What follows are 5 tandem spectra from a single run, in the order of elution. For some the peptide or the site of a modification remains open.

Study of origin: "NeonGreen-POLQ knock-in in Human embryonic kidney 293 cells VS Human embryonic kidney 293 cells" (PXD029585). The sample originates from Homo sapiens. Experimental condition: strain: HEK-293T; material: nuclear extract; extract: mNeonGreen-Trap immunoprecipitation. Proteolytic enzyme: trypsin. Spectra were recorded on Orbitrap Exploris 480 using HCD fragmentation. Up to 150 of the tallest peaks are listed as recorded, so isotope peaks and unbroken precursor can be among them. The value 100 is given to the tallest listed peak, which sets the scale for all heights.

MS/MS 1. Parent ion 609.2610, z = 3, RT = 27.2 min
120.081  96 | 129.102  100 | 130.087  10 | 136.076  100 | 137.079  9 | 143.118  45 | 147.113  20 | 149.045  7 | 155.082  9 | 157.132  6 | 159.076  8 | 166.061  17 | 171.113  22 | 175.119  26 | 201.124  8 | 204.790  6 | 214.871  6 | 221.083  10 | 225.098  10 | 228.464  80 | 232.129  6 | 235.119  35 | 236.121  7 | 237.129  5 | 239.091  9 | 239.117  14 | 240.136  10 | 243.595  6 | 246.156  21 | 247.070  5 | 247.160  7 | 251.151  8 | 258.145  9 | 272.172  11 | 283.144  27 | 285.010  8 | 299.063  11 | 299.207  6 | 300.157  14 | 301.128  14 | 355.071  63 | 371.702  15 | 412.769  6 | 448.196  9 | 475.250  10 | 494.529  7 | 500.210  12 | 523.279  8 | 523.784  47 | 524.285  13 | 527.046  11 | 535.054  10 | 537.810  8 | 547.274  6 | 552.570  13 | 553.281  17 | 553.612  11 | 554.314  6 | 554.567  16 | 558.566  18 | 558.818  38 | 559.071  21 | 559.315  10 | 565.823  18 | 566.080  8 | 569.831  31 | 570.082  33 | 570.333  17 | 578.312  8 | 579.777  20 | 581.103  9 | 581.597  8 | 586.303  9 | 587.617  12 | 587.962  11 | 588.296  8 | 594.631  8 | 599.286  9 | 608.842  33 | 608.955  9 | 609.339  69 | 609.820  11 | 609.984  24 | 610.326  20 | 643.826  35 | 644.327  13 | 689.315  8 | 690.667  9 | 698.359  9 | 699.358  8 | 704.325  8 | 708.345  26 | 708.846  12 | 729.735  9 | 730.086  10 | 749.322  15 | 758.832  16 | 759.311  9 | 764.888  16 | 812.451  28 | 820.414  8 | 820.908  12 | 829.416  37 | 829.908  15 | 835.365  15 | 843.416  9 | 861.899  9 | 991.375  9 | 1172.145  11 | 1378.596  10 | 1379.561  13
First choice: KHQCDHCERCFYTR
Probability: 0.50
Fragment annotation:
  175.12 y1+
  586.30 y4+
  689.32 y5+
  749.32 b6+
  120.08 imm F
  136.08 imm Y
  137.08 imm Y isotope

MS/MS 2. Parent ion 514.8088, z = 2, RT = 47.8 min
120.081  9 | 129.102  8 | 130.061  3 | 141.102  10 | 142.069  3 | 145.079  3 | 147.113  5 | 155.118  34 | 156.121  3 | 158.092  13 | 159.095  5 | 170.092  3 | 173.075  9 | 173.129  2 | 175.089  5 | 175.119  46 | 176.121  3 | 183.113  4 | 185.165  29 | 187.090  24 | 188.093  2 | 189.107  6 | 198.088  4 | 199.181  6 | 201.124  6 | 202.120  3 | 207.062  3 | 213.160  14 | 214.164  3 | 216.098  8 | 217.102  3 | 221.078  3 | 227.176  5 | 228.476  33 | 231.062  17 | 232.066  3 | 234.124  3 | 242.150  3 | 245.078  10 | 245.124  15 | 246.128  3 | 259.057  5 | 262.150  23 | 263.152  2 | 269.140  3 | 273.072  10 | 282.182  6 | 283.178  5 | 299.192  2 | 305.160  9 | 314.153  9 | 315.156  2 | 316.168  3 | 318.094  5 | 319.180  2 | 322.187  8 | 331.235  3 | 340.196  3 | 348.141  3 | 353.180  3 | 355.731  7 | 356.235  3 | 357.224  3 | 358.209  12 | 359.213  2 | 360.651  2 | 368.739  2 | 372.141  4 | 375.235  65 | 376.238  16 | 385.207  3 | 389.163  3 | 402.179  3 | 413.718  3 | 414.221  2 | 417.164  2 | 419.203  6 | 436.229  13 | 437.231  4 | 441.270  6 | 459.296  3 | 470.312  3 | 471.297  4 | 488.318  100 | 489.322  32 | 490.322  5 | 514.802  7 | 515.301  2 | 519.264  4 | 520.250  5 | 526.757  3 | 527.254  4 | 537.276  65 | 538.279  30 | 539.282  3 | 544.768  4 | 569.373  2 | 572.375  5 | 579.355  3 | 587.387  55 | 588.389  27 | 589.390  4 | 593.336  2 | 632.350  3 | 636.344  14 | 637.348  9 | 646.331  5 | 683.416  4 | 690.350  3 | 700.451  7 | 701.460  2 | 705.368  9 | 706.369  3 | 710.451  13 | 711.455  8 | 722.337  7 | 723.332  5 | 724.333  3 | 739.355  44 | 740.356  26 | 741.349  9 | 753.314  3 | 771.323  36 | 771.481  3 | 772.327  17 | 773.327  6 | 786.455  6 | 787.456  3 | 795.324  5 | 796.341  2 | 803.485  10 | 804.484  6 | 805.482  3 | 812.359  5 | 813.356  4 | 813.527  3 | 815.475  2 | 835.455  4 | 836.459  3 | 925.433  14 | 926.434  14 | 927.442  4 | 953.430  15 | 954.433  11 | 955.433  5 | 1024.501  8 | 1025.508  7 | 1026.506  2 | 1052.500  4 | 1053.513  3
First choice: GGTLQIQLAK
Probability: 0.50
Fragment annotation:
  147.11 y1+
  331.24 y3+
  459.30 y4+
  572.38 y5+
  700.45 y6+
  813.53 y7+
  216.10 b3+
  129.10 y1-H2O+
  201.12 y2-NH3+
  683.42 y6-NH3+
  198.09 b3-H2O+
  217.10 b3+ isotope
  701.46 y6+ isotope

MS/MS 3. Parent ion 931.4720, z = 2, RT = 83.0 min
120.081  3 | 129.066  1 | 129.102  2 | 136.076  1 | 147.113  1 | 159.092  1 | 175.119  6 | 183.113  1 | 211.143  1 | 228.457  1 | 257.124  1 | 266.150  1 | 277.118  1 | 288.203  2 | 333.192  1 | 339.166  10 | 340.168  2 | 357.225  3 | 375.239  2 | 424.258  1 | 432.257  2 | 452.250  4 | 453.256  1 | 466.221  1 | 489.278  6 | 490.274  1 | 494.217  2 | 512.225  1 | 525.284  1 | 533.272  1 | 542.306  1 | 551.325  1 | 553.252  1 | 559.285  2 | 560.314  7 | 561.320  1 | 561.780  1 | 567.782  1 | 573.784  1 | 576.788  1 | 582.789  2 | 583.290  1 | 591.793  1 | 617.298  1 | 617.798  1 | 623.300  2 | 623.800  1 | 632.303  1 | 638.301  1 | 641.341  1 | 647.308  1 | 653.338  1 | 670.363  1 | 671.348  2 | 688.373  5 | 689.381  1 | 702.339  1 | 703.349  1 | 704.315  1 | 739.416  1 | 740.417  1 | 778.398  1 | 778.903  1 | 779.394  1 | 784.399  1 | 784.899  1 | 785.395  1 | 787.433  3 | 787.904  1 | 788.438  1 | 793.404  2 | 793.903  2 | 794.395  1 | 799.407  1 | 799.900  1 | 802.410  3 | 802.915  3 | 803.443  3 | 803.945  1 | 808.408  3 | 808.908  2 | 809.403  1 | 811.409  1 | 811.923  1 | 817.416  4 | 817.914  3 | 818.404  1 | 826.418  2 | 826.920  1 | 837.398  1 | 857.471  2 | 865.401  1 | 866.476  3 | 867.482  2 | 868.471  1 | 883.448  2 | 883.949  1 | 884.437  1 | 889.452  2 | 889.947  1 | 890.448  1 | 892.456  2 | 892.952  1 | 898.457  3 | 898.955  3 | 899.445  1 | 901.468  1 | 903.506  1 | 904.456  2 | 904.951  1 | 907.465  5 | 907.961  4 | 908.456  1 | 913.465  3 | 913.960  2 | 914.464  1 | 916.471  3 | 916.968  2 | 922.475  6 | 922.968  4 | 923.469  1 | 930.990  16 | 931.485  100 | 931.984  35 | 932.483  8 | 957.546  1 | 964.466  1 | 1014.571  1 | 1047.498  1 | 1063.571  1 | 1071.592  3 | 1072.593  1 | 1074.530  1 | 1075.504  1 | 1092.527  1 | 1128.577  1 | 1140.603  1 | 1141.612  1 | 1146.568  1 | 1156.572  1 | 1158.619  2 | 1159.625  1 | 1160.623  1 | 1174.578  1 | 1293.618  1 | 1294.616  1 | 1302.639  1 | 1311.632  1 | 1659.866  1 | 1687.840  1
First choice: no reliable match

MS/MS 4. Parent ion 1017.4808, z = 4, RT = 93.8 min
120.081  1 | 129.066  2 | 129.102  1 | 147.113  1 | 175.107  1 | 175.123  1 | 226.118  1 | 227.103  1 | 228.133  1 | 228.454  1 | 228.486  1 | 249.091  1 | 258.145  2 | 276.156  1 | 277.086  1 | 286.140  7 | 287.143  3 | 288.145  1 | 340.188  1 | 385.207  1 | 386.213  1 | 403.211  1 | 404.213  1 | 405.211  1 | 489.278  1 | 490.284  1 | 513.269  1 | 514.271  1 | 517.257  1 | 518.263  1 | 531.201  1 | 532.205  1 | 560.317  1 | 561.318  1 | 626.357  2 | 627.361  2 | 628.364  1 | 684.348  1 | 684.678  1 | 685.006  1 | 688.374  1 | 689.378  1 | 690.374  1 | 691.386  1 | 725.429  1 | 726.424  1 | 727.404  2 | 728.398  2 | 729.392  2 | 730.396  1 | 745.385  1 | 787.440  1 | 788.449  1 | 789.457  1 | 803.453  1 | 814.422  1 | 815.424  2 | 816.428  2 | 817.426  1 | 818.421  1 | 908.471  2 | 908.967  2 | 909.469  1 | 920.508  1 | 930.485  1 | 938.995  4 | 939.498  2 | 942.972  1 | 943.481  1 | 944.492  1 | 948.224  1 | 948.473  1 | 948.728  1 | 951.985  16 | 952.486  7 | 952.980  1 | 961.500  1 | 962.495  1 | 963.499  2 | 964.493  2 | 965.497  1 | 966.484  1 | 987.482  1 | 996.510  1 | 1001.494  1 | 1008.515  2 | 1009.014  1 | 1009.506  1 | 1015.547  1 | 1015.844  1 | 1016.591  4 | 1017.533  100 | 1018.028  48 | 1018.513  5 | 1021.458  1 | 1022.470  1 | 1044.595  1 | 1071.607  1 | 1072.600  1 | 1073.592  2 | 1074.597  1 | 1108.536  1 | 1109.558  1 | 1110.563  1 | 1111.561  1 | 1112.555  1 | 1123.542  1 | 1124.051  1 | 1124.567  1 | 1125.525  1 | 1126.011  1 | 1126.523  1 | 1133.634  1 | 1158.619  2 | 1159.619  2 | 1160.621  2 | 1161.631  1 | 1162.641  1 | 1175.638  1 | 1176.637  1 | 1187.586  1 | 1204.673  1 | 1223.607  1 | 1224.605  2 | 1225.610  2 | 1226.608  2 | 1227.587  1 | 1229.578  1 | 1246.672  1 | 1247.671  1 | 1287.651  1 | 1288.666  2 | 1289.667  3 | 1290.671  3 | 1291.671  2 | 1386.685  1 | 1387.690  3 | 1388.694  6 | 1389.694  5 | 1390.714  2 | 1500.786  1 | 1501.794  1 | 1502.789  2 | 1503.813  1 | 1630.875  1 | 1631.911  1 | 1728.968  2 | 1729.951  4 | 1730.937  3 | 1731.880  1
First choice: unassigned

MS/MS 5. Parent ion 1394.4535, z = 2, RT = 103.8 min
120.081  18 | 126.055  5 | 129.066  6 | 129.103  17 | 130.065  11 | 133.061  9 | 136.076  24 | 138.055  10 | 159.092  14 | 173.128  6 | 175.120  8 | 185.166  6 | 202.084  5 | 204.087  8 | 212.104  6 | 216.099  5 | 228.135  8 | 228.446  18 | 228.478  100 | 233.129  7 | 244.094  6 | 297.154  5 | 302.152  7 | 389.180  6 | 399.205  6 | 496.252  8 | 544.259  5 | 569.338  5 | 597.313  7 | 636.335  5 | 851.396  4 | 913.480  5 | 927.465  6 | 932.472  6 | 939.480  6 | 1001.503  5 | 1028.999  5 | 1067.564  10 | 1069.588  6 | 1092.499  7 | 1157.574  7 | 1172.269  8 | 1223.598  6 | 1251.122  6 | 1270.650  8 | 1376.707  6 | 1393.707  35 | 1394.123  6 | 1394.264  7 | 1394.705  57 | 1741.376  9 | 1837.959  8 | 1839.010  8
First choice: unidentified